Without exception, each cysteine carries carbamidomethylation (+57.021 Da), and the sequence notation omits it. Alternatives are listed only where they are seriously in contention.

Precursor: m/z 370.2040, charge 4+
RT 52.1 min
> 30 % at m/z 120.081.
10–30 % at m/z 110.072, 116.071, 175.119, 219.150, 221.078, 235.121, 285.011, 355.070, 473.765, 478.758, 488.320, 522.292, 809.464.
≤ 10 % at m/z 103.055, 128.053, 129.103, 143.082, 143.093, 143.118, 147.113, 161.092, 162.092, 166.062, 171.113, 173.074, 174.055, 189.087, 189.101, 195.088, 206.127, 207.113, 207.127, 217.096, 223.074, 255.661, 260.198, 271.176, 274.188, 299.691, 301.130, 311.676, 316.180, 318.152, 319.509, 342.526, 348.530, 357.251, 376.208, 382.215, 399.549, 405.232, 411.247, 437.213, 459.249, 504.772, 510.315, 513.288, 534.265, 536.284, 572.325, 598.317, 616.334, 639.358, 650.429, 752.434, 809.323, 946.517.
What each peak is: y1 +R at 175.119 | y2 +V at 274.188 | y3 +H at 411.247 | y3++ at 206.127 | y4 +V at 510.315 | y4++ at 255.661 | y5 +E at 639.358 | y7 +GL at 809.464 | y7++ at 405.232 | y8 +H at 946.517 | y8++ at 473.765 | y8+++ at 316.180 | y9++ +P at 522.292 | y9+++ at 348.530 | y10+++ +T at 382.215 | y11++ +S at 616.334 | y9-H2O++ at 513.288 | a2 at 219.150 | internal-GL-CO at 143.118 | internal-ST-CO at 161.092 | internal-GL at 171.113 | internal-ST at 189.087 | internal-HG at 195.088 | internal-PH at 235.121 | internal-HGLE at 437.213 | internal-PHGLE at 534.265 | Imm-H at 110.072 | Imm-F at 120.081
Hits:
1) VFSTPHGLEVHVR (prob. 0.99)
Chemical formula: C67H104N20O18 | Calculated monoisotopic mass: 1476.7837 Da | Order taken from the database: V1-F2, G7-L8

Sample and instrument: In terms of species, the sample is from Homo sapiens. Conditions of this sample: method: label-free. The sample was digested using trypsin. Note that fragmentation was by HCD.